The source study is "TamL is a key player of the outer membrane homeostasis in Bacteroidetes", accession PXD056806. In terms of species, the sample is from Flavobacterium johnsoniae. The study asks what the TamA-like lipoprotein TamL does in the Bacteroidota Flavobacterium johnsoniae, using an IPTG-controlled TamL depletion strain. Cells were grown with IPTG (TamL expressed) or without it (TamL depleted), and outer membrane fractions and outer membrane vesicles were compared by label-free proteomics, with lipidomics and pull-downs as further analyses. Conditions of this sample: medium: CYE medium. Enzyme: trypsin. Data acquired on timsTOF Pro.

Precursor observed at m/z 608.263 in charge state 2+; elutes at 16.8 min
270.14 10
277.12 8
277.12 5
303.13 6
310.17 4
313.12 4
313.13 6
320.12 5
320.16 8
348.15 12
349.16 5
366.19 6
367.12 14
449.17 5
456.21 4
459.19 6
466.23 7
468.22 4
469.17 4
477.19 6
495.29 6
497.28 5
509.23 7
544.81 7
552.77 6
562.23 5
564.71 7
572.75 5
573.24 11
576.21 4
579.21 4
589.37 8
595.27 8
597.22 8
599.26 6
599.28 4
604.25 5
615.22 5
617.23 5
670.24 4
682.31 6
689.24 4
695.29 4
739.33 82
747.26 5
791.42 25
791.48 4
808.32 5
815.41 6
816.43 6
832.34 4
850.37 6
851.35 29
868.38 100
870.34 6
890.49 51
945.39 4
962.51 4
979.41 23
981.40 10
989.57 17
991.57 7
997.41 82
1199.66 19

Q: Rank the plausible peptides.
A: AFEEGSETMSK (0.99)

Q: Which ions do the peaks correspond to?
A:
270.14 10 unknown
277.12 8 int. FE
277.12 5 unknown
303.13 6 unknown
310.17 4 unknown
313.12 4 unknown
313.13 6 unknown
320.12 5 unknown
320.16 8 a3+
348.15 12 b3+
349.16 5 unknown
366.19 6 unknown
367.12 14 unknown
449.17 5 unknown
456.21 4 unknown
459.19 6 b4-H2O+
466.23 7 y4+
468.22 4 unknown
469.17 4 unknown
477.19 6 b4+
495.29 6 unknown
497.28 5 unknown
509.23 7 unknown
544.81 7 unknown
552.77 6 unknown
562.23 5 unknown
564.71 7 unknown
572.75 5 y10++
573.24 11 unknown
576.21 4 unknown
579.21 4 unknown
589.37 8 unknown
595.27 8 y5+
597.22 8 unknown
599.26 6 precursor-H2O++
599.28 4 unknown
604.25 5 unknown
615.22 5 unknown
617.23 5 unknown
670.24 4 unknown
682.31 6 y6+
689.24 4 unknown
695.29 4 unknown
739.33 82 y7+
747.26 5 unknown
791.42 25 unknown
791.48 4 unknown
808.32 5 unknown
815.41 6 unknown
816.43 6 unknown
832.34 4 unknown
850.37 6 y8-H2O+
851.35 29 b8+
868.38 100 y8+
870.34 6 unknown
890.49 51 unknown
945.39 4 unknown
962.51 4 unknown
979.41 23 y9-H2O+
981.40 10 unknown
989.57 17 unknown
991.57 7 unknown
997.41 82 y9+
1199.66 19 unknown

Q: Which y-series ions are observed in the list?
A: y4, y5, y6, y7, y8, y9 and y10.

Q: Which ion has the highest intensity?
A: m/z 868.38 is due to y8+, that is, the last 8 residues (EGSETMSK), charge 1+.